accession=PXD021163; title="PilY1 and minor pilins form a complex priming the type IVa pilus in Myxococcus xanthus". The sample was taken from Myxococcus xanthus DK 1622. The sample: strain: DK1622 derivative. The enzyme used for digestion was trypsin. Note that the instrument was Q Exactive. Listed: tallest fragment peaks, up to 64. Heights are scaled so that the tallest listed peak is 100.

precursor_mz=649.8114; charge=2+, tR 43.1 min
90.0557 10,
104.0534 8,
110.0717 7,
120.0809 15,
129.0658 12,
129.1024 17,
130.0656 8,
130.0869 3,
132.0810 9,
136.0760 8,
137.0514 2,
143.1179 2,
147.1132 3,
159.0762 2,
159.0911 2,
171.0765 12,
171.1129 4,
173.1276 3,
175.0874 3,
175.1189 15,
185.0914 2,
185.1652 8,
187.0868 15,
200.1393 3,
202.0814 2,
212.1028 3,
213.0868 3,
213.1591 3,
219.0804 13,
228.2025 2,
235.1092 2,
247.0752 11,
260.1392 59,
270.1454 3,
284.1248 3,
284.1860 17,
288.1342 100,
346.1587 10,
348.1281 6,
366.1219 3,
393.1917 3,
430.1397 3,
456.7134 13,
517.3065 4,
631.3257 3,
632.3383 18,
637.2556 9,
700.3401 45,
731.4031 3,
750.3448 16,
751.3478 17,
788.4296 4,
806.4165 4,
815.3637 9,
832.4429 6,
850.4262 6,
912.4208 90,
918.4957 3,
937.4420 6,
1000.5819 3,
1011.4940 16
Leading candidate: TWVPDAGYFSR
Confidence in the match: 0.99
Modified residues: none; Share of listed intensity explained: 57%; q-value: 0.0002; From protein: Uncharacterized protein (MXAN_4181, Q1D4R7); Residues: 318-328; Organism: Myxococcus xanthus; Residues the ladder does not order: T1-W2, A6-S10
Explained peaks: 175.1189 (y(1)) | 700.3401 (y(6)) | 815.3637 (y(7)) | 912.4208 (y(8)) | 456.7134 (y(8)++) | 1011.4940 (y(9)) | 288.1342 (b(2)) | 260.1392 (a(2)) | 129.0658 (internal AG) | 185.0914 (internal PD-CO) | 213.0868 (internal PD) | 235.1092 (internal FS) | 284.1248 (internal PDA) | 120.0809 (immonium F) | 136.0760 (immonium Y) | 159.0911 (immonium W)